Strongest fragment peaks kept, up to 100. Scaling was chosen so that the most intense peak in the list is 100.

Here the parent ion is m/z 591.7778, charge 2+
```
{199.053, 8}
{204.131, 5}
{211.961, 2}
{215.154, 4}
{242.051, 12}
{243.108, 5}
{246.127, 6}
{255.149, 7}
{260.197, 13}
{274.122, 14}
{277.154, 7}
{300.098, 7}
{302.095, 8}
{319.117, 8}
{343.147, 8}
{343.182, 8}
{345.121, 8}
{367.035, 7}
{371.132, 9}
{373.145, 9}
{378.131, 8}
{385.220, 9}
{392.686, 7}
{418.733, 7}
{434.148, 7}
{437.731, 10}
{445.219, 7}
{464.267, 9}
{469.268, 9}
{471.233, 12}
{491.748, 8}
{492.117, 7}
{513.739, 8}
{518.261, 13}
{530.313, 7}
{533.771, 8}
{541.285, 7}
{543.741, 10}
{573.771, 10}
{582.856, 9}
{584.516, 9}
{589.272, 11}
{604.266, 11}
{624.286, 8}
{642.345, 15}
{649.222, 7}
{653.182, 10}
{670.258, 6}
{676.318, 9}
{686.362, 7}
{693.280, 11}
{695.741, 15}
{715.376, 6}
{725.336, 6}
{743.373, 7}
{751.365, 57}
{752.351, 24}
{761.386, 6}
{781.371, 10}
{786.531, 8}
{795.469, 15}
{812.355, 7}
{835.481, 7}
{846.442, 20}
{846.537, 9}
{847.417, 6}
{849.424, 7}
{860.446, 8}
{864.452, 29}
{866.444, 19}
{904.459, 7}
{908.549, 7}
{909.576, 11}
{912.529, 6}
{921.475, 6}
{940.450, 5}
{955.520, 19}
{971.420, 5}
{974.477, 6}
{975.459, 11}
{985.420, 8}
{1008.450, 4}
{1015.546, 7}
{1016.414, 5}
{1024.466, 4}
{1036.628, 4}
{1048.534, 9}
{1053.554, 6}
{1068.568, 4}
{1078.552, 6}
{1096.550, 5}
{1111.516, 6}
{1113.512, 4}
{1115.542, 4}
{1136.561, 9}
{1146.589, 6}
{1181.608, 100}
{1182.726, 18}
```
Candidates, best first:
1) ASC(+57.02)LC(+57.02)TTEIK, probable, 90%
Modified residues: carbamidomethylation on C3 and carbamidomethylation on C5 | Theoretical neutral mass: 1181.5420 Da | Error: -0.8 ppm | Share of listed intensity explained: 14% | Bonds covered: 5 of 9 | Source protein: Cysteine-rich secretory protein 4 (Crisp4, E9PVG4) | Residues: 284-293 | Species: Mus musculus | Observed mass: 1181.541 Da | Residues whose order the peaks leave open: S2-C3, C5-T6, T7-E8, I9-K10
Assigned peaks: 751.365 (y6) | 864.452 (y7) | 846.442 (y7-H2O) | 260.197 (y2) | 693.280 (b6) | 1111.516 (y9) | 847.417 (y7-NH3)

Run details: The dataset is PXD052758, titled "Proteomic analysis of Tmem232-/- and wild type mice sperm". Derived from Mus musculus. Peptides were produced with trypsin as the protease. Instrument: timsTOF Pro. The peak lists were processed by MaxQuant, which moves fragments of known charge to their 1+ m/z.